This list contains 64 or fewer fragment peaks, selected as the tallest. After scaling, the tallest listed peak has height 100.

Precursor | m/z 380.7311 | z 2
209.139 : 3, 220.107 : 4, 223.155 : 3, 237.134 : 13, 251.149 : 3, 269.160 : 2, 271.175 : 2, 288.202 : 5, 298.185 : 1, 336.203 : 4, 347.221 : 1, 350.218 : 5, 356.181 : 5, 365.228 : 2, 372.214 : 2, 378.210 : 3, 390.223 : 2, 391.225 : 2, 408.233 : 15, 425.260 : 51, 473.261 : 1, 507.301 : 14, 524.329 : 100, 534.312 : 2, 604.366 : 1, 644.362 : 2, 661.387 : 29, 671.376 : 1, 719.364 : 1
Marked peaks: 209.139 is a2, 237.134 is b2, 336.203 is b3, 350.218 is int. HVL, 372.214 is precursor-NH3^2, 473.261 is b4, 524.329 is y5, 661.387 is y6
Peptide: VHVHVLG
Conf.: low, 50%
Lower-ranked matches: VGSTKLGV (very low, 20%); none of these (very low, 30%)
Neutral mass: 759.448 Da

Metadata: The sample was taken from Mus musculus. Recorded for this sample: treatment: proximity-dependent biotinylation of Lima1 interactors; extract: anti-biotin antibody enrichment of biotinylated peptides. Proteins were proteolysed with trypsin. Acquisition instrument: timsTOF Pro. Fragment m/z values are singly charged equivalents where a charge could be assigned, and as recorded otherwise.